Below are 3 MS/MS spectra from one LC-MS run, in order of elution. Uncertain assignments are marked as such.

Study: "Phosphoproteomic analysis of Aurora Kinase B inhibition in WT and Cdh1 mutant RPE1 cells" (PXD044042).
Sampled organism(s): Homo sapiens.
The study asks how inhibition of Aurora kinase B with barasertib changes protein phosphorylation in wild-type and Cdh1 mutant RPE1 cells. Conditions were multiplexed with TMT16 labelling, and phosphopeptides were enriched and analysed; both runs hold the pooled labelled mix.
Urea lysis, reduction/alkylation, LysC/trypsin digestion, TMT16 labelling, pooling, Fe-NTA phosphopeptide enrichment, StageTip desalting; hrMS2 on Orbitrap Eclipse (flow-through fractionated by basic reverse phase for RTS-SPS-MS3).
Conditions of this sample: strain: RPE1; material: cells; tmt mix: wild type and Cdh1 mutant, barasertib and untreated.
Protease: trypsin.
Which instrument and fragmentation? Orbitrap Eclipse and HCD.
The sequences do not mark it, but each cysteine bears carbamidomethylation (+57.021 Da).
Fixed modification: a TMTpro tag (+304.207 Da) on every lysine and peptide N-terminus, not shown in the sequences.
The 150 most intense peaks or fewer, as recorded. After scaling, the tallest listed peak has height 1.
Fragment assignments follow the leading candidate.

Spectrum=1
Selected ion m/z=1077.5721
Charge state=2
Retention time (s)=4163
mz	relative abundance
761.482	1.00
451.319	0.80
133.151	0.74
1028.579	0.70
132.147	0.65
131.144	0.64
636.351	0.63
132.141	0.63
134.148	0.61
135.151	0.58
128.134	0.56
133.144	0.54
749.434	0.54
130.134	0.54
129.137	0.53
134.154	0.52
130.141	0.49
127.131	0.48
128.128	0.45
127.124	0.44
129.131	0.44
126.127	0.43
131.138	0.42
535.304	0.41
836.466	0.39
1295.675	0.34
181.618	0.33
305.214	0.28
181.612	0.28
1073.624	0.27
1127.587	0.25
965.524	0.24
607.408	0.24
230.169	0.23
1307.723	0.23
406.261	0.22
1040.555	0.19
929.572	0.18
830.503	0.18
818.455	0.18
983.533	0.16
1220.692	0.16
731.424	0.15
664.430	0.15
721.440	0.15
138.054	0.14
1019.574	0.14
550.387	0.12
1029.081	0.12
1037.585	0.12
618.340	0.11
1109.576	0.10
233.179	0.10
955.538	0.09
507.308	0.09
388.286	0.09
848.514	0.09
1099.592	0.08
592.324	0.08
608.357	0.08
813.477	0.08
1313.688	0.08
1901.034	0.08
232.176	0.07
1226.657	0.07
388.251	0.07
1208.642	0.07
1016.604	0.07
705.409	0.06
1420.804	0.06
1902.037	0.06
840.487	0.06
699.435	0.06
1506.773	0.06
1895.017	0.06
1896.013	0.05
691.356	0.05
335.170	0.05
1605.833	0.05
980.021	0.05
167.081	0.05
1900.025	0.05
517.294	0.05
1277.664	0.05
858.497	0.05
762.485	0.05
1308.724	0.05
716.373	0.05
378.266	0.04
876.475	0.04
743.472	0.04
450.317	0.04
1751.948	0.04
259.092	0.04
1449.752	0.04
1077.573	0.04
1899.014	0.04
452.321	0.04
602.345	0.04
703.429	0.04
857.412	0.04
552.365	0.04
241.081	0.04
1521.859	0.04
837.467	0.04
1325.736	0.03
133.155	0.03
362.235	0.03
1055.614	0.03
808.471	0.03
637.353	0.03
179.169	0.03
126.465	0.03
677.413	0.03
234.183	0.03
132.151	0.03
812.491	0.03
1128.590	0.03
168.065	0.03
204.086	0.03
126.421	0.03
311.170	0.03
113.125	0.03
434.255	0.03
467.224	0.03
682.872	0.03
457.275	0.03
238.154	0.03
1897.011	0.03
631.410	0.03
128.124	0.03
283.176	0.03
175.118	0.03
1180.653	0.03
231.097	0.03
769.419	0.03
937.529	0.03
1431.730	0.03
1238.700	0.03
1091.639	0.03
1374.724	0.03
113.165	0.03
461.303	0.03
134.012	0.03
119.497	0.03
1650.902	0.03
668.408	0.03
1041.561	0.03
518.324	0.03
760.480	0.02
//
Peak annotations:
451.319 → y1 +K
550.387 → y2 +V
607.408 → y3 +G
664.430 → y4 +G
761.482 → y5 +P
406.261 → b1 +T
535.304 → b2 +E
636.351 → b3 +T
749.434 → b4 +I
836.466 → b5 +S
983.533 → b6 +F
1040.555 → b7 +G
1127.587 → b8 +S
1226.657 → b9 +V
830.503 → y6-H3PO4
929.572 → y7-H3PO4
1016.604 → y8-H3PO4
1073.624 → y9-H3PO4
1220.692 → y10-H3PO4
1307.723 → y11-H3PO4
1420.804 → y12-H3PO4
1521.859 → y13-H3PO4
1650.902 → y14-H3PO4
517.294 → b2-H2O
618.340 → b3-H2O
731.424 → b4-H2O
818.455 → b5-H2O
965.524 → b6-H2O
1109.576 → b8-H2O
1208.642 → b9-H2O
1295.675 → b10-H3PO4
1449.752 → b12-H3PO4
1506.773 → b13-H3PO4
1605.833 → b14-H3PO4
378.266 → a1
507.308 → a2
608.357 → a3
721.440 → a4
808.471 → a5
955.538 → a6
1099.592 → a8
1028.579 → parent-H3PO4^2
1077.573 → parent^2
231.097 → int ET
311.170 → int PGGV
305.214 → whole tag
126.127 → reporter ion
127.124 → reporter ion
127.131 → reporter ion
128.124 → reporter ion
128.128 → reporter ion
128.134 → reporter ion
129.131 → reporter ion
129.137 → reporter ion
130.134 → reporter ion
130.141 → reporter ion
131.138 → reporter ion
131.144 → reporter ion
132.141 → reporter ion
132.147 → reporter ion
132.151 → reporter ion
133.144 → reporter ion
133.151 → reporter ion
133.155 → reporter ion
134.148 → reporter ion
134.154 → reporter ion
135.151 → reporter ion
452.321 → y1 isotope
637.353 → b3 isotope
762.485 → y5 isotope
837.467 → b5 isotope
1029.081 → parent-H3PO4^2 isotope
1041.561 → b7 isotope
1128.590 → b8 isotope
1308.724 → y11-H3PO4 isotope
Top hit: TETISFGSVS(+79.97)PGGVK (confidence 0.99)

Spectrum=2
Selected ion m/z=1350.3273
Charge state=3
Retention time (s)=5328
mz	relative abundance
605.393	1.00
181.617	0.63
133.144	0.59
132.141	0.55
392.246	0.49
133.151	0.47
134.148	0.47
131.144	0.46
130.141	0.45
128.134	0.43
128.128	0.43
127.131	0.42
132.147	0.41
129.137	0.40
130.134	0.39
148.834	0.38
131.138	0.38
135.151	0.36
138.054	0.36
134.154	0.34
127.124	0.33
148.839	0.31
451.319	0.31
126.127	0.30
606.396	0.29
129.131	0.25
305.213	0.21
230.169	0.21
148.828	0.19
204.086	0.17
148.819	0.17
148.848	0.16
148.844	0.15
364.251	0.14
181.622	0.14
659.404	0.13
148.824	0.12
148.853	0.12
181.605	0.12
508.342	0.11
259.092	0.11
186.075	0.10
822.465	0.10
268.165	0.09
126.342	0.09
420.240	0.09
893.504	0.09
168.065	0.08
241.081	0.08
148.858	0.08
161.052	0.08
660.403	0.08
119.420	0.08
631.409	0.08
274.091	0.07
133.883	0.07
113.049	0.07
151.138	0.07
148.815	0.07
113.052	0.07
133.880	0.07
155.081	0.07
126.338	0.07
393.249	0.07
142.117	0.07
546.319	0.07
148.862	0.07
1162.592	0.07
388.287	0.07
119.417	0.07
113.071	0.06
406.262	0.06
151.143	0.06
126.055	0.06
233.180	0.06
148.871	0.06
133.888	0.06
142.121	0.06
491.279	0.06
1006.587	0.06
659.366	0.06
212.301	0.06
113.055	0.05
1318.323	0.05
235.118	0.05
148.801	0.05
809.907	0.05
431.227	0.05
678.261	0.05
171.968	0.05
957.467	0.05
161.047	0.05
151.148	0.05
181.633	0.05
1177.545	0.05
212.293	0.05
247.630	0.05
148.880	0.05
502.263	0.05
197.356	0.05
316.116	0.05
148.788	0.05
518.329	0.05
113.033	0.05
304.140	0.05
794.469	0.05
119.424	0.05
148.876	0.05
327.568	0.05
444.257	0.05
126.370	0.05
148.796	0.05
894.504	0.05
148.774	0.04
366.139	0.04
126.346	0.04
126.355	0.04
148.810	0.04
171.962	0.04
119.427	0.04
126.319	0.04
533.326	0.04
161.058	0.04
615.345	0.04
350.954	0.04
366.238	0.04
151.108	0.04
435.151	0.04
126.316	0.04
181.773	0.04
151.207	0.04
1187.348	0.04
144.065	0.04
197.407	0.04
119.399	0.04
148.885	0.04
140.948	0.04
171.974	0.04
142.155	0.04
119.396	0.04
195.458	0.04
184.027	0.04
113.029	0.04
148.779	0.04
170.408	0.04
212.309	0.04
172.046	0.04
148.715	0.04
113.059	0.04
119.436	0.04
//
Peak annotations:
451.319 → y1 +K
508.342 → y2 +G
605.393 → y3 +P
392.246 → b1 +S
546.319 → b3 +PG
659.404 → b4 +L
822.465 → b5 +Y
893.504 → b6 +A
1006.587 → b7 +I
364.251 → a1
518.329 → a3
631.409 → a4
794.469 → a5
268.165 → int PGL
431.227 → int PGLY
502.263 → int PGLYA
615.345 → int PGLYAI
305.213 → whole tag
126.127 → reporter ion
127.124 → reporter ion
127.131 → reporter ion
128.128 → reporter ion
128.134 → reporter ion
129.131 → reporter ion
129.137 → reporter ion
130.134 → reporter ion
130.141 → reporter ion
131.138 → reporter ion
131.144 → reporter ion
132.141 → reporter ion
132.147 → reporter ion
133.144 → reporter ion
133.151 → reporter ion
134.148 → reporter ion
134.154 → reporter ion
135.151 → reporter ion
393.249 → b1 isotope
606.396 → y3 isotope
660.403 → b4 isotope
894.504 → b6 isotope
Top hit: SPGLYAIGY(+79.97)EECIERPLSPHMEQSSLDPGK (confidence 0.40) / SPGLYAIGYEECIERPLS(+79.97)PHMEQSSLDPGK (confidence 0.30) / SPGLYAIGYEECIERPLSPHMEQSS(+79.97)LDPGK (confidence 0.10) / SPGLYAIGYEECIERPLSPHMEQS(+79.97)SLDPGK (confidence 0.10)

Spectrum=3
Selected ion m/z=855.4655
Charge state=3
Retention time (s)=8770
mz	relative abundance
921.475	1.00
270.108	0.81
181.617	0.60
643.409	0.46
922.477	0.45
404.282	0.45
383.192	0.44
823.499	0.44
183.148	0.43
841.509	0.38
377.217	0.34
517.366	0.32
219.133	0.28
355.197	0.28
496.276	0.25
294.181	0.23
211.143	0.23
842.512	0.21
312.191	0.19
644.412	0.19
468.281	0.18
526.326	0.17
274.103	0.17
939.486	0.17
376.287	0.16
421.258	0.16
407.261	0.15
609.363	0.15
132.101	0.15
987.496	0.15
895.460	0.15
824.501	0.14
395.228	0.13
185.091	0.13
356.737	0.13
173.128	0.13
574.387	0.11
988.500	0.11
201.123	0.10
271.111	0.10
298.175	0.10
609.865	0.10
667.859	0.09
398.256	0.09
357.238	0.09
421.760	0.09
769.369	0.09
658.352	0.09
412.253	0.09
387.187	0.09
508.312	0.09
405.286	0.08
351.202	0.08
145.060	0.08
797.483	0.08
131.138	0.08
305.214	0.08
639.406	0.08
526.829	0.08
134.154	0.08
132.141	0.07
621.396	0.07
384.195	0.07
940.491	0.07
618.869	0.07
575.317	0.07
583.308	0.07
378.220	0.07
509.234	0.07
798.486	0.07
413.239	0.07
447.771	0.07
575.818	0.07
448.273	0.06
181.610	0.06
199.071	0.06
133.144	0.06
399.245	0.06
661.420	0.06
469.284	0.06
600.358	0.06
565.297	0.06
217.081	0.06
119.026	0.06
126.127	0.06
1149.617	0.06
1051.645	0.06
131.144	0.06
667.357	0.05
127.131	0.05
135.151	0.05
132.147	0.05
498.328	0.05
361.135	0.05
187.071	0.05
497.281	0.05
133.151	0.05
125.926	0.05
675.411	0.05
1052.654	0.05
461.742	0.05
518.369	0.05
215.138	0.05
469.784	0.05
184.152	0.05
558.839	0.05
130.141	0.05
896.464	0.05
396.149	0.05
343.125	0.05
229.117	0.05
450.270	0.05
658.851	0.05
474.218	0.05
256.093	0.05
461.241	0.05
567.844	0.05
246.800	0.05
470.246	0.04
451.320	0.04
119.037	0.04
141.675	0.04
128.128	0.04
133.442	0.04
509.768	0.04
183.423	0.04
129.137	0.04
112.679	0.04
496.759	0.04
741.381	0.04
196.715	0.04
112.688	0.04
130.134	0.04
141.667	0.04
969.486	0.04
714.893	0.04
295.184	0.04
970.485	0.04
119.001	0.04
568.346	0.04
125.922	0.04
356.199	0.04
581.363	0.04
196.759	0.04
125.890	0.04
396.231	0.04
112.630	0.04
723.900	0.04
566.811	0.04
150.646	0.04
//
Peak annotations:
219.133 → y2 +SL
987.496 → y10
404.282 → b1 +V
517.366 → b2 +I
574.387 → b3 +G
741.381 → b4 +S(+79.97)
939.486 → b6 +PT
1149.617 → b8 +PL
201.123 → y2-H2O
387.187 → y4-H2O
474.218 → y5-H2O
969.486 → y10-H2O
643.409 → b4-H3PO4
841.509 → b6-H3PO4
921.475 → b6-H2O
1051.645 → b8-H3PO4
376.287 → a1
256.093 → int SGE-H2O
270.108 → int PGD
274.103 → int SGE
294.181 → int TPL-H2O
312.191 → int TPL
361.135 → int SGES
383.192 → int LPGD
413.239 → int TPLT
496.276 → int PGDLL
526.326 → int PLTTL
583.308 → int PGDLLS
639.406 → int PLTTLL
305.214 → whole tag
126.127 → reporter ion
127.131 → reporter ion
128.128 → reporter ion
129.137 → reporter ion
130.134 → reporter ion
130.141 → reporter ion
131.138 → reporter ion
131.144 → reporter ion
132.141 → reporter ion
132.147 → reporter ion
133.144 → reporter ion
133.151 → reporter ion
134.154 → reporter ion
135.151 → reporter ion
271.111 → int PGD isotope
295.184 → int TPL-H2O isotope
384.195 → int LPGD isotope
405.286 → b1 isotope
497.281 → int PGDLL isotope
518.369 → b2 isotope
644.412 → b4-H3PO4 isotope
842.512 → b6-H3PO4 isotope
922.477 → b6-H2O isotope
940.491 → b6 isotope
970.485 → y10-H2O isotope
988.500 → y10 isotope
1052.654 → b8-H3PO4 isotope
Top hit: VIGS(+79.97)PTPLTTLLPGDLLSGESL (confidence 0.85) / anything else (confidence 0.15)